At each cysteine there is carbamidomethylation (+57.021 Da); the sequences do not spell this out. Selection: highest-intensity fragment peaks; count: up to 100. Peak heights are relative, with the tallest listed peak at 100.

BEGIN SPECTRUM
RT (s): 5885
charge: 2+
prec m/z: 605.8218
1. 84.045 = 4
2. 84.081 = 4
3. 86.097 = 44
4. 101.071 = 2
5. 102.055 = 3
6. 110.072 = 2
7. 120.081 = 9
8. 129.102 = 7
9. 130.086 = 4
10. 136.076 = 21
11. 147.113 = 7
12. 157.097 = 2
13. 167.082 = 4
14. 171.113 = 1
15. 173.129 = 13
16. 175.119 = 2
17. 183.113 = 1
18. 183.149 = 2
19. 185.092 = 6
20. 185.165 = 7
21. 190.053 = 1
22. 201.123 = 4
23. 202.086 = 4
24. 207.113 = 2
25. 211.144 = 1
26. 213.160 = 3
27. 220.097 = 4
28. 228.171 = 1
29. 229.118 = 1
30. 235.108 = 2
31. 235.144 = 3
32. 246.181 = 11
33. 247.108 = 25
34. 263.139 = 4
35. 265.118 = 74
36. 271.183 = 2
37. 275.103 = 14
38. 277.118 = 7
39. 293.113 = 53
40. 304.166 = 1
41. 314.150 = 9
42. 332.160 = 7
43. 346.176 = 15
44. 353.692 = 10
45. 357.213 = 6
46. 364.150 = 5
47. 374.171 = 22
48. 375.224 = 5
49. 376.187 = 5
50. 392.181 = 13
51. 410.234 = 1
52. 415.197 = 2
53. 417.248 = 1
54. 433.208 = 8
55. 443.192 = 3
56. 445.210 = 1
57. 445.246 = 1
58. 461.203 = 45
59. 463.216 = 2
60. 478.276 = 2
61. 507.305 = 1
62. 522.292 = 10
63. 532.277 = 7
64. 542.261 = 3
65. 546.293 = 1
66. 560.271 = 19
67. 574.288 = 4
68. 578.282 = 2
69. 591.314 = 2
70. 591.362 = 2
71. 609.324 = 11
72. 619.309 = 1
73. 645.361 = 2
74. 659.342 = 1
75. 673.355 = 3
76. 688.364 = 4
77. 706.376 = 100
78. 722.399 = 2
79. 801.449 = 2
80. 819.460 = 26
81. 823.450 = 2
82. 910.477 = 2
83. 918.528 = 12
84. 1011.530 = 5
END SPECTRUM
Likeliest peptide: EYVLPSFEVK
Conf.: high, 99%
Modifications: none
Monoisotopic mass: 1209.6281 Da
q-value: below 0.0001
Peak labels: imm E-H2O = 84.045 | imm K-NH3 = 84.081 | imm L/I = 86.097 | a1 = 102.055 | imm F = 120.081 | y1-H2O = 129.102 | y1-NH3 = 130.086 | imm Y = 136.076 | y1 = 147.113 | internal-PS-CO = 157.097 | internal-PS-H2O = 167.082 | internal-LP-CO = 183.149 | internal-PS = 185.092 | internal-VL-CO = 185.165 | internal-SF-CO = 207.113 | internal-LP = 211.144 | internal-VL = 213.160 | y2-H2O = 228.171 | internal-EV = 229.118 | internal-SF = 235.108 | internal-YV-CO = 235.144 | y2 = 246.181 | internal-YV = 263.139 | a2 = 265.118 | b2-H2O = 275.103 | internal-FE = 277.118 | b2 = 293.113 | internal-PSF-H2O = 314.150 | internal-PSF = 332.160 | y6^2 = 353.692 | y3-H2O = 357.213 | internal-SFE = 364.150 | b3-H2O = 374.171 | y3 = 375.224 | internal-FEV = 376.187 | b3 = 392.181 | y7^2 = 410.234 | internal-LPSF = 445.246 | internal-PSFE = 461.203 | internal-SFEV = 463.216 | y4 = 522.292 | internal-PSFEV = 560.271 | y5-H2O = 591.314 | y5 = 609.324 | y6-H2O = 688.364 | y6 = 706.376 | y7-H2O = 801.449 | y7 = 819.460 | y8 = 918.528
Likely co-fragmented peptide: TVTSTMLGVFR (2+), giving y1 = 175.119 | b2 = 201.123 | y4 = 478.276 | y5 = 591.362 | y6 = 722.399 | y7 = 823.450 | y8 = 910.477 | y9 = 1011.530

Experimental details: Sample species: Dicentrarchus labrax. Recorded for this sample: material: liver; time: 85 days of feeding. Proteolysis was carried out with trypsin. The peptides were measured on Q Exactive.